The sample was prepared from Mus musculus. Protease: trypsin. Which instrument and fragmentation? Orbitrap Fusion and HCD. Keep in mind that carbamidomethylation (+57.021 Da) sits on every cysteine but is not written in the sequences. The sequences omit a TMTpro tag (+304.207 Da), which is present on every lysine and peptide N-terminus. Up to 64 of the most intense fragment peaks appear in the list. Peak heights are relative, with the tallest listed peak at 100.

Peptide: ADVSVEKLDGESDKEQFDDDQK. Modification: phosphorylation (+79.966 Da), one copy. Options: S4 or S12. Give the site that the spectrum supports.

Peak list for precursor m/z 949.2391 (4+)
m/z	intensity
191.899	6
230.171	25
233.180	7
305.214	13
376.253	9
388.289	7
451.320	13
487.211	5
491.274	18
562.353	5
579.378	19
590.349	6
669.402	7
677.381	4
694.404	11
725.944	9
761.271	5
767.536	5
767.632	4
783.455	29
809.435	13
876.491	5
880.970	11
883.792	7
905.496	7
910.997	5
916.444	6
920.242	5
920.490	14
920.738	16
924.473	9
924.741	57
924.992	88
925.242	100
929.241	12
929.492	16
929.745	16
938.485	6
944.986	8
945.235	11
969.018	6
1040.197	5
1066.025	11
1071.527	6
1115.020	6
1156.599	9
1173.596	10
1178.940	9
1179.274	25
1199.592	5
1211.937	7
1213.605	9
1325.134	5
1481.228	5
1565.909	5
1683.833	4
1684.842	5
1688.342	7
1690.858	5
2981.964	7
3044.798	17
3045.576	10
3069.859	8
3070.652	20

The site is S12, that is, ADVSVEKLDGES[+79.9663]DKEQFDDDQK. Checked against b7 2+ at 669.402, b8 2+ at 725.944 and b9 2+ at 783.455: S12 fits, no fit for S4.

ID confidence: 99%
Fragment ions:
y1	451.320
y2	579.378
y3	694.404
y4	809.435
y5	924.473
y6	1071.527
y7	1199.592
y9 2+	880.970
y10 2+	938.485
y13 2+	1115.020
b1	376.253
b2	491.274
b3	590.349
b4	677.381
b6	905.496
b7 2+	669.402
b8 2+	725.944
b9	1565.909
b9 2+	783.455
b11 2+	876.491
y10-H2O 2+	929.492
y13-H3PO4 2+	1066.025
b12-H3PO4 2+	910.997
a3	562.353
precursor-H3PO4 4+	924.741
precursor-NH3 4+	944.986
cleaved tag	305.214
precursor-H3PO4 4+ 13C	924.992
precursor-H3PO4 4+ 13C2	925.242
precursor-NH3 4+ 13C	945.235